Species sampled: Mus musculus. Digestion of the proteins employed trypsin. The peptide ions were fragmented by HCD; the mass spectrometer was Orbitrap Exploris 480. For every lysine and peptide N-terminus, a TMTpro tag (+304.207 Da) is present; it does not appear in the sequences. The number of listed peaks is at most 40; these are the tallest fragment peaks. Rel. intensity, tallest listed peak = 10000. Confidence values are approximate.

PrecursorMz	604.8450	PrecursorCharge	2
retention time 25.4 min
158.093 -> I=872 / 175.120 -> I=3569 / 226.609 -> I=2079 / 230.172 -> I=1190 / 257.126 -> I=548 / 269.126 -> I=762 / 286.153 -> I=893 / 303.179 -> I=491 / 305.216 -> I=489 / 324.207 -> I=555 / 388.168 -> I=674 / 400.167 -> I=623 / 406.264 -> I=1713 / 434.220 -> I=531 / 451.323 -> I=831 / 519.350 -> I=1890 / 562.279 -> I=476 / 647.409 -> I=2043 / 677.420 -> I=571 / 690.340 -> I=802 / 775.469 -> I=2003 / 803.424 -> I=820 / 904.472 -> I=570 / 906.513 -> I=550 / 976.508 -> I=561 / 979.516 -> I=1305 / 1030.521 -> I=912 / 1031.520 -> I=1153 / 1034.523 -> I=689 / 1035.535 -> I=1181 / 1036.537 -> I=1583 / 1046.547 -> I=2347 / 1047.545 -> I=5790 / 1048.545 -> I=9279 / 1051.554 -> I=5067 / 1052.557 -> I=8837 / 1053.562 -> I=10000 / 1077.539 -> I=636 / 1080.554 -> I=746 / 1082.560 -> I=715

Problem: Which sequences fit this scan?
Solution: {"TIQQMQR": "99%"}

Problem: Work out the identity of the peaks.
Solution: 175.120 -> y1, 303.179 -> y2, 434.220 -> y3, 562.279 -> y4, 690.340 -> y5, 803.424 -> y6, 406.264 -> b1, 519.350 -> b2, 647.409 -> b3, 775.469 -> b4, 906.513 -> b5, 158.093 -> y1-NH3, 286.153 -> y2-NH3, 388.168 -> internal QQM, 305.216 -> whole tag

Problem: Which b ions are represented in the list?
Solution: b1, b2, b3, b4 and b5.

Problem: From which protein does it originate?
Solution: Receptor-type tyrosine-protein phosphatase-like N (Ptprn, Q60673), residues 388 to 394.

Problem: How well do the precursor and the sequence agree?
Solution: The m/z calculates to 604.8407, so the error is +7.2 ppm.